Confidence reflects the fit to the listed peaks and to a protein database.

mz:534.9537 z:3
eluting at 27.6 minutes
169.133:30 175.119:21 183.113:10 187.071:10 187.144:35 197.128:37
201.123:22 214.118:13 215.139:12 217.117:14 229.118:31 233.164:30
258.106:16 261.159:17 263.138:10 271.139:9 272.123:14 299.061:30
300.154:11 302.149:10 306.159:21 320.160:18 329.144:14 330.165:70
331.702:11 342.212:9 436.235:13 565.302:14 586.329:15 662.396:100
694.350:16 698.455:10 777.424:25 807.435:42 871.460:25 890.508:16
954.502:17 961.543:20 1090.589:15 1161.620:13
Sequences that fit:
1) IDAAAAEALDPYVRK (99%)
Molecular formula: C71H115N19O23
Calculated mass: 1601.8413 Da
Intensity explained: 37%
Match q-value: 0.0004
Precursor neutral mass: 1601.839 Da
Fragment ions: 201.123 (a2) | 214.118 (internal AAA) | 229.118 (b2) | 258.106 (internal DAA) | 272.123 (internal AAE) | 300.154 (b3) | 329.144 (internal DAAA) | 331.702 (y5++) | 662.396 (y5) | 777.424 (y6) | 890.508 (y7) | 961.543 (y8) | 1090.589 (y9) | 1161.620 (y10)

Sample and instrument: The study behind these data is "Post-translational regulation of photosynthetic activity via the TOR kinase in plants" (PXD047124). Organism of origin: Nicotiana benthamiana. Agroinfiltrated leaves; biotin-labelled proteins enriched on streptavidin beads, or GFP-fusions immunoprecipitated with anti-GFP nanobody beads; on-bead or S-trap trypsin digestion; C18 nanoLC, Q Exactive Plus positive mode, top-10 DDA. Experimental condition: material: leaf; treatment: AZD-8055 (TOR inhibitor); dose: 10 µM. Digestion enzyme: trypsin. The method of fragmentation was HCD.